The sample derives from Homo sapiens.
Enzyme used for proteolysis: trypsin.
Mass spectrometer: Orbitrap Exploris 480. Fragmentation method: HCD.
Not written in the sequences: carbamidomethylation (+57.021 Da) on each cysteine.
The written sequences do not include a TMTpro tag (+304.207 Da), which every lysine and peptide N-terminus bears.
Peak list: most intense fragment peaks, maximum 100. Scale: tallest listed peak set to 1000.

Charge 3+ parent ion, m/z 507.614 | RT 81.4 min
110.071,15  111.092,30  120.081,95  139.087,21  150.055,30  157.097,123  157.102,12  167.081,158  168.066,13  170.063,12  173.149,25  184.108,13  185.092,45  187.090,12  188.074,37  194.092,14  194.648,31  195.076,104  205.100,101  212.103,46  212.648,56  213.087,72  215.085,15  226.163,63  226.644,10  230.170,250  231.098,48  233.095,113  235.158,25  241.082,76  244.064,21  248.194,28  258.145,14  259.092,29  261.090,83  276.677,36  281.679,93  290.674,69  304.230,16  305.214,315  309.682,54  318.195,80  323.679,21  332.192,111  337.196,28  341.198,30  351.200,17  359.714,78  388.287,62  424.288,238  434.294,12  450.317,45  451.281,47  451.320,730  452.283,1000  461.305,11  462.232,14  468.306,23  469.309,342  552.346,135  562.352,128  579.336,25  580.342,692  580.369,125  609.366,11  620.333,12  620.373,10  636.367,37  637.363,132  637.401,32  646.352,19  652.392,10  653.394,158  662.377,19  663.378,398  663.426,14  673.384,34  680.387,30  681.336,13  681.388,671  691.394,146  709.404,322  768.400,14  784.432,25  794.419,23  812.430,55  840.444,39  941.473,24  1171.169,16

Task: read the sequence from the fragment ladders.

Precursor record: m/z 507.614 | charge 3+ | neutral mass 1519.820 Da.

y series, read from the C-terminus, starting from water plus a proton (19.018):
y1 451.320: +432.302 = K(+304.21)
y3 709.404: +258.084 = perhaps E + E
y4 840.444: +131.040 = M
Spacing between the final y ion and MH+: 680.38 = a stretch that the mass alone does not identify

From a start of one proton (1.007), the b ions read from the N-terminal end:
b1 452.283: +451.276 = F with the terminal +304.21
b2 580.342: +128.059 = Q
b3 681.388: +101.046 = T
b4 812.430: +131.042 = M
b5 941.473: +129.043 = E
Difference between MH+ less water and the last b ion: 561.34 = tentatively E + K(+304.21), order unknown

From b 941.473, y 451.320 and the neutral mass: 129.04 = E

The match is FQTMEEK (calculated mass 1519.820 Da).

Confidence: near certain
Peak annotations: immonium F (120.081), internal TM-CO (205.100), internal TM-H2O (215.085), y1^2 (226.163), internal EE-CO (231.098), internal TM (233.095), internal EE-H2O (241.082), internal EE (259.092), internal ME (261.090), y2-H2O^2 (281.679), tag ion (305.214), a1 (424.288), y1-NH3 (434.294), y1 (451.320), b1 (452.283), a2 (552.346), y2-H2O (562.352), b2 (580.342), a3 (653.394), b3-H2O (663.378), b3 (681.388), y3-H2O (691.394), y3 (709.404), a4 (784.432), b4-H2O (794.419), b4 (812.430), y4 (840.444), b5 (941.473)